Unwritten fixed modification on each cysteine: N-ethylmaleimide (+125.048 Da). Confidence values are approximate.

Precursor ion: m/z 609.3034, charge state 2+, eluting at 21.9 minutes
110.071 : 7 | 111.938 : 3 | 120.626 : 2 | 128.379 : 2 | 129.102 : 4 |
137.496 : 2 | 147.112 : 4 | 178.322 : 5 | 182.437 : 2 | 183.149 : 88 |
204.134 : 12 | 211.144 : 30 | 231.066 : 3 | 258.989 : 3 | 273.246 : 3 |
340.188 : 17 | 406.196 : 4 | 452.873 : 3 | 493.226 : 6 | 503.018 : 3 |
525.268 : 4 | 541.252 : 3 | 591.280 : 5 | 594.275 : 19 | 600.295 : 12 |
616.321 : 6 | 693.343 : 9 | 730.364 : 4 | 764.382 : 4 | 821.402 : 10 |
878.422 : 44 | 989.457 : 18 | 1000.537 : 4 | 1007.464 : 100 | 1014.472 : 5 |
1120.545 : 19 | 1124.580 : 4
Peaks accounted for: 129.102 y1-H2O, 147.112 y1, 183.149 a2, 204.134 y2, 211.144 b2, 340.188 b3, 406.196 y4, 493.226 y5, 525.268 b6, 594.275 y6, 600.295 parent-H2O^2, 693.343 y7, 764.382 y8, 821.402 y9, 878.422 y10, 989.457 y11-H2O, 1007.464 y11, 1014.472 b11, 1120.545 y12
What it could be: {"PIEGGAVTSSDGK": "99%"}
Modifications: none
Error: -1.1 ppm
Intensity explained: 87%
Bond coverage: 11 of 12
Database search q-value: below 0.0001
Residues the ladder does not order: S10-D11

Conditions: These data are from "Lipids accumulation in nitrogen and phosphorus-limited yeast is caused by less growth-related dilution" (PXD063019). Organisms in this study: Yarrowia lipolytica and Rhodotorula toruloides. Experimental condition: strain: IFO0880; material: cells; method: label-free data-dependent acquisition, Orbitrap Fusion Lumos. The sample was digested using trypsin. Precursor fragmentation: HCD.